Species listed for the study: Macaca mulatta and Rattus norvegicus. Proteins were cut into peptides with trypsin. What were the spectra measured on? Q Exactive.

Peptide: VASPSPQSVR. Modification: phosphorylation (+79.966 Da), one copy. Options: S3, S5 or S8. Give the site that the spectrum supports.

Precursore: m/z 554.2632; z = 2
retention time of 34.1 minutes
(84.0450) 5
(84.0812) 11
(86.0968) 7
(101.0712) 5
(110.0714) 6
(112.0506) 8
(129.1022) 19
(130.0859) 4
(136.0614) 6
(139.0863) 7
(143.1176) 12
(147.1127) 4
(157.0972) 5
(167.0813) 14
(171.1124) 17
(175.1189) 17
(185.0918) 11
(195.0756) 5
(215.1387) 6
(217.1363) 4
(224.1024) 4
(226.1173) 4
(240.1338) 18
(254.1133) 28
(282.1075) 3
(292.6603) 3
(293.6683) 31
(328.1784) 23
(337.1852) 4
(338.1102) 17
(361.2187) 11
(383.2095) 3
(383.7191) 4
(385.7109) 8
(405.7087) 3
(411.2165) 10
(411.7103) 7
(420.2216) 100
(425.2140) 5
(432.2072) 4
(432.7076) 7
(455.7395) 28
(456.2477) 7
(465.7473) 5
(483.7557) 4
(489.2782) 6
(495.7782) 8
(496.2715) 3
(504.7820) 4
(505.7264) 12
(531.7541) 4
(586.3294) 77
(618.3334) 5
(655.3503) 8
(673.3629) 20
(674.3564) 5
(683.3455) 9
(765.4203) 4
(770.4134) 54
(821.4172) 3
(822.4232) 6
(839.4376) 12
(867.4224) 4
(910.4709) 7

Site: S3. Peptide: VAS[Phospho]PSPQSVR. The ion evidence from b(3) at 338.1102, y(6) at 673.3629 and y(7) at 770.4134 matches a modified S3 and not a modification on S5. Looking at y(5)^2+ at 293.6683, y(5) at 586.3294 and y(7) at 770.4134, the match is with S3, not with S8.

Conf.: 0.99
Identified fragments: 84.0450 imm Q-NH3; 101.0712 imm Q; 143.1176 a(2); 157.0972 int PS-CO; 167.0813 int PS-H2O; 171.1124 b(2); 175.1189 y(1); 185.0918 int PS; 226.1173 int PQ; 240.1338 b(3)-H3PO4; 293.6683 y(5)^2+; 328.1784 y(6)-H2O^2+; 337.1852 y(6)^2+; 338.1102 b(3); 361.2187 y(3); 385.7109 y(7)^2+; 420.2216 y(8)-H3PO4^2+; 455.7395 y(9)-H3PO4^2+; 489.2782 y(4); 586.3294 y(5); 655.3503 y(6)-H2O; 673.3629 y(6); 770.4134 y(7); 839.4376 y(8)-H3PO4; 910.4709 y(9)-H3PO4